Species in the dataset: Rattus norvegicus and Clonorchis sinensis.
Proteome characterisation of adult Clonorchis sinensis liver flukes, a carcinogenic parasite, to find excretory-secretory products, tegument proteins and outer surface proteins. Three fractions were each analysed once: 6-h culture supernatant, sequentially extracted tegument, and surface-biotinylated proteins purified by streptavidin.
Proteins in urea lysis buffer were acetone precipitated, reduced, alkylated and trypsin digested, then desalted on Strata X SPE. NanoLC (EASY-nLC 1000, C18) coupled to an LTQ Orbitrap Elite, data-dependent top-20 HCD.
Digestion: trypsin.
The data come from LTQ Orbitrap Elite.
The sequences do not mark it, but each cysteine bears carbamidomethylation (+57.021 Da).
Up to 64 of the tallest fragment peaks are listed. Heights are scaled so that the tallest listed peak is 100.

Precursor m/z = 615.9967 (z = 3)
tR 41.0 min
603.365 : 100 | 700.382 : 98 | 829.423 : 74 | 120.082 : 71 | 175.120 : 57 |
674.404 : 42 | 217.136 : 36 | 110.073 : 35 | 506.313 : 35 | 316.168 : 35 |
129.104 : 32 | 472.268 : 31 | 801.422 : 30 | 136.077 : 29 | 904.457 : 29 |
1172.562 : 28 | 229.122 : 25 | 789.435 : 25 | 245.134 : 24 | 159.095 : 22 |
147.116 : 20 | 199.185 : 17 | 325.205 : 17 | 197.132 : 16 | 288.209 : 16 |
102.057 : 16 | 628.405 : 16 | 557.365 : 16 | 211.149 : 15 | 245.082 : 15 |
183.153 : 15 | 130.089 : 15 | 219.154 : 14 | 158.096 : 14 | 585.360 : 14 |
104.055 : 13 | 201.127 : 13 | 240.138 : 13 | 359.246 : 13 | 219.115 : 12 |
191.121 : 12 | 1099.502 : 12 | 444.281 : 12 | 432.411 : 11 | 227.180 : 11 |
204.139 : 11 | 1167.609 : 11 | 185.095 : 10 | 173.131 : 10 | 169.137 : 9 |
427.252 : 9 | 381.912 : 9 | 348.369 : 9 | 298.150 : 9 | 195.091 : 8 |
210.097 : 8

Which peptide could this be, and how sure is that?
RPAFLDELDDAPFALR
Confidence in the match: very strong

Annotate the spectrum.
{"603.365": "y5", "700.382": "b6", "829.423": "b7", "120.082": "immonium F", "175.120": "y1", "674.404": "y6", "506.313": "y4", "316.168": "PAF internal", "472.268": "b4", "904.457": "y8", "1172.562": "b10", "229.122": "LD internal", "789.435": "y7", "325.205": "b3", "288.209": "y2", "102.057": "immonium E", "158.096": "y1-NH3", "585.360": "b5", "201.127": "LD-CO internal", "359.246": "y3", "219.115": "AF internal", "191.121": "AF-CO internal"}

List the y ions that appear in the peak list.
y1, y2, y3, y4, y5, y6, y7 and y8.

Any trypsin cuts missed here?
No.